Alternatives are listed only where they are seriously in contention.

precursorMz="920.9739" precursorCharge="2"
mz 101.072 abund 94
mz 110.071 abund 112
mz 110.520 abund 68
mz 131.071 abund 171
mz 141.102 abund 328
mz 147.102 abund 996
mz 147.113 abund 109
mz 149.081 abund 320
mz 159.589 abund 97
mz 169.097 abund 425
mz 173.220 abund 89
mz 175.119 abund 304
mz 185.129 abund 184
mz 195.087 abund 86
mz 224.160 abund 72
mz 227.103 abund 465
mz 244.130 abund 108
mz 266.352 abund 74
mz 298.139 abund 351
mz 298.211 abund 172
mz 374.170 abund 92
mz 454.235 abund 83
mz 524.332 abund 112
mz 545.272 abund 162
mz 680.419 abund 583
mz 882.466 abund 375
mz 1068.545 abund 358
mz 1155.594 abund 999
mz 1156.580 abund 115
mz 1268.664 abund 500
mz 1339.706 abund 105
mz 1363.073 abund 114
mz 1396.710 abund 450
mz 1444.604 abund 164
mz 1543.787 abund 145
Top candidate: APEFGALSWSDGVHIVR (secure, 99%)
Mods: none
Molecular formula: C84H125N23O24
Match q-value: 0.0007
Protein match: Uncharacterized protein (OsI_17050, A2XWM2)
Position in protein: 435-451
Organism: Oryza sativa
Order not shown by the fragments: A1-P2, S10-D11, G12-V13, H14-V16
Ions assigned:
immonium H: 110.071
a2: 141.102
b2: 169.097
y1: 175.119
AL internal: 185.129
PE internal: 227.103
b3: 298.139
PEF internal: 374.170
y4: 524.332
y6: 680.419
y8: 882.466
y9: 1068.545
y10: 1155.594
y11: 1268.664
y12: 1339.706
y13: 1396.710
y14: 1543.787

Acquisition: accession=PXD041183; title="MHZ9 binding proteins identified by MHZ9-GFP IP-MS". Sample source (organism): Oryza sativa. Experimental condition: material: etiolated seedlings; treatment: ethylene; dose: 10 μL/L; time: 8 h ethylene, 2-day-old seedlings; extract: GFP-Trap immunoprecipitation. Digestion of the proteins employed trypsin. Spectra from Q Exactive.